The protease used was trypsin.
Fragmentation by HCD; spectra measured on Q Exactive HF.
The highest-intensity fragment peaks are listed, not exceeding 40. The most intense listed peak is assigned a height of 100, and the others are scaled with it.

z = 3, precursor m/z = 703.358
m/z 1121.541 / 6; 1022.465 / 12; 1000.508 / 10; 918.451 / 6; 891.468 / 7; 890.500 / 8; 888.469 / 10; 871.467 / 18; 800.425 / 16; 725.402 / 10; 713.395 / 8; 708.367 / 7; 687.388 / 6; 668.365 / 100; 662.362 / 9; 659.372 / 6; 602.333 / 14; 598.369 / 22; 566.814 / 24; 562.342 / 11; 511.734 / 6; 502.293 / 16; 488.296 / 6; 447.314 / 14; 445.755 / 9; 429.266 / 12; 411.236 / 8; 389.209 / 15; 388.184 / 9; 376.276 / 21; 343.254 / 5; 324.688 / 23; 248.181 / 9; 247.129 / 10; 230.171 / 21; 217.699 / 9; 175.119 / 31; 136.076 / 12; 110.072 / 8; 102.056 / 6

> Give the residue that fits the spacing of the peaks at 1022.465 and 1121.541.
That is a gap of 99.076, so it matches valine (V) (residue mass 99.068).

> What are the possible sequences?
  [+229.1629]-EDFASNEVVYYN[+0.9840]AK[+229.1629] (99%)

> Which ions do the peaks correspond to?
m/z 102.056: immonium E
m/z 136.076: immonium Y
m/z 230.171: whole tag
m/z 376.276: y1
m/z 447.314: y2
m/z 562.342: y3
m/z 725.402: y4
m/z 888.469: y5
m/z 1022.465: b7
m/z 1121.541: b8

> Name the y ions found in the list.
y1, y2, y3, y4 and y5.

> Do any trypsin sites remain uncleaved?
No missed cleavages.

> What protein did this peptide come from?
Voltage-dependent calcium channel subunit alpha-2/delta-1 (Cacna2d1, P54290), residues 115 to 128.